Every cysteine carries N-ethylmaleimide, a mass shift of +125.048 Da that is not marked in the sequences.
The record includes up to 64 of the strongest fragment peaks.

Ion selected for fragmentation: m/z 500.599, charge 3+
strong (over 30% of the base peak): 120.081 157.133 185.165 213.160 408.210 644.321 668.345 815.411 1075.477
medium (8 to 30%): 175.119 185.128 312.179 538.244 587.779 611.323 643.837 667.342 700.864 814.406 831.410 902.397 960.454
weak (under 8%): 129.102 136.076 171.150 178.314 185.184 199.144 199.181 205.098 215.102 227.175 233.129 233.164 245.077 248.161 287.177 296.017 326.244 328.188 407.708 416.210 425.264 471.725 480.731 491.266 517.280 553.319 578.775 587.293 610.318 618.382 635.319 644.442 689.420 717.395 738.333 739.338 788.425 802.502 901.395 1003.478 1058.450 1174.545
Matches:
- VILVDEYDQIHR, probability 99%
Molecular formula: C67H106N18O21 | Calculated mass: 1498.7780 Da | Bonds covered: 11 of 11 | Measured neutral mass: 1498.775 Da
Peak identities: a2 (185.165), y10++ (644.321), y5 (668.345), y8 (1075.477), b2 (213.160), y8++ (538.244), y9++ (587.779), y6 (831.410), y7 (960.454), y11++ (700.864), y2 (312.179), y1 (175.119), y4 (553.319), y10-H2O++ (635.319), y9 (1174.545), y3 (425.264), int(LVD) (328.188), int(DE) (245.077), immonium Y (136.076), y7-H2O++ (471.725), y7++ (480.731), y6++ (416.210), b3 (326.244), y9-H2O++ (578.775), int(IL) (227.175), y8-NH3 (1058.450), int(IL-CO) (199.181), int(VD) (215.102)

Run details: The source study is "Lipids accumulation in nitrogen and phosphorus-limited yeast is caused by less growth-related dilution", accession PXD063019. Organisms in this study: Yarrowia lipolytica and Rhodotorula toruloides. Sample conditions: strain: IFO0880; material: cells; method: label-free data-dependent acquisition, Orbitrap Fusion Lumos. Proteins were proteolysed with trypsin. The spectra were recorded with HCD fragmentation.